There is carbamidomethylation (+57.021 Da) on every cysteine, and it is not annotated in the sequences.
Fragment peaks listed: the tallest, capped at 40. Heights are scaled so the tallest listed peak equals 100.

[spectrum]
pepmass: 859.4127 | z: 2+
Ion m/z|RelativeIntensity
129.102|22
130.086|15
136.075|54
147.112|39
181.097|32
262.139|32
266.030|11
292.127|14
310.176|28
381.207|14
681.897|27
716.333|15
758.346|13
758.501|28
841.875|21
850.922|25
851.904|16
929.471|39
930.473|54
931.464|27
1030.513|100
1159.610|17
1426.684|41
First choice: YQGPNQTGTYNLAYK
How sure: fairly high
Mods: none | Theoretical neutral mass: 1716.8107 Da | Cleavages seen: 6 of 14 | Neutral mass: 1716.811 Da | Order taken from the database: Y1-Q2, G3-Q6, G8-L12
Identified fragments: 129.102 (y1-H2O); 130.086 (y1-NH3); 136.075 (imm Y); 147.112 (y1); 292.127 (b2); 310.176 (y2); 381.207 (y3); 929.471 (y8); 1030.513 (y9); 1426.684 (y13)

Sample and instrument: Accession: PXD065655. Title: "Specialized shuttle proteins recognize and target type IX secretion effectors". Organism: Flavobacterium johnsoniae. Recorded for this sample: strain: CJ1827 (streptomycin-resistant derivative of ATCC 17061); material: cell lysate; medium: Casitone Yeast Extract (CYE); extract: anti-GFP co-immunoprecipitation after DSSO cross-linking. The proteins underwent trypsin digestion. The instrument used was Q Exactive Plus. The peak lists were processed by MaxQuant, which moves fragments of known charge to their 1+ m/z.